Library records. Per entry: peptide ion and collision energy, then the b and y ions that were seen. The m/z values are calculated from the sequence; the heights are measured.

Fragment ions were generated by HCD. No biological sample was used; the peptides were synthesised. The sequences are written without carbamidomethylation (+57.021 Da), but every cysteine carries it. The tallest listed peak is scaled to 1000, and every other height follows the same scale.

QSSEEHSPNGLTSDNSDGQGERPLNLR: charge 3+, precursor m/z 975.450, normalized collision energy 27
175.119[54] "y1", 216.098[52] "b2", 384.746[87] "y6^2",
432.173[34] "b4", 561.215[43] "b5", 570.318[659] "y10^2",
612.383[51] "y5", 671.347[36] "y12^2", 698.274[117] "b6",
728.369[391] "y13^2", 785.306[235] "b7", 829.398[74] "y15^2",
879.922[101] "y16^2", 936.464[47] "y17^2", 964.975[84] "y18^2",
1021.996[56] "y19^2", 1070.522[1000] "y20^2", 1114.039[552] "y21^2",
1139.628[35] "y10", 1156.984[29] "b22^2", 1182.568[229] "y22^2",
1247.089[88] "y23^2", 1355.127[49] "y25^2", 1469.614[36] "b14",
1785.716[59] "b17"

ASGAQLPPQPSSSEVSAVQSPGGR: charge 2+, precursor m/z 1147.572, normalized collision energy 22
386.215[30] "y4", 415.194[26] "b5", 473.247[35] "y5",
528.278[287] "b6", 601.305[41] "y6", 700.374[26] "y7",
850.442[154] "b9", 858.443[31] "y9", 883.937[1000] "y18^2",
940.479[97] "y19^2", 1068.538[26] "y22^2", 1444.703[167] "y15",
1766.867[370] "y18", 1821.898[39] "b19", 1908.930[30] "b20"

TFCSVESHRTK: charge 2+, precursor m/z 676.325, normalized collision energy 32
147.113[46] "y1", 248.160[129] "y2", 249.123[434] "b2",
404.262[110] "y3", 409.154[112] "b3", 541.320[175] "y4",
552.267[925] "y9^2", 625.801[212] "y10^2", 628.353[528] "y5",
757.395[749] "y6", 856.464[279] "y7", 943.496[1000] "y8",
1103.526[974] "y9"

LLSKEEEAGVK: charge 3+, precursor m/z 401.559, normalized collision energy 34
147.113[459] "y1", 187.624[2] "y4^2", 227.175[89] "b2",
246.181[115] "y2", 303.203[260] "y3", 374.240[385] "y4",
445.235[299] "y8^2", 488.751[397] "y9^2", 503.282[198] "y5",
545.293[93] "y10^2", 632.325[340] "y6", 700.388[4] "b6",
761.368[1000] "y7", 829.430[4] "b7", 889.463[133] "y8",
900.467[3] "b8", 976.495[126] "y9"

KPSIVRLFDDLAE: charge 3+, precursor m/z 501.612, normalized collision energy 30
148.060[562] "y1", 219.098[138] "y2", 226.155[26] "b2",
397.766[4] "b7^2", 426.271[5] "b4", 471.300[15] "b8^2",
525.340[2] "b5", 528.814[40] "b9^2", 586.327[887] "b10^2",
642.869[1000] "b11^2", 678.388[765] "b12^2", 681.441[4] "b6",
794.525[4] "b7", 941.593[3] "b8", 1056.620[3] "b9",
1171.647[20] "b10", 1284.731[8] "b11"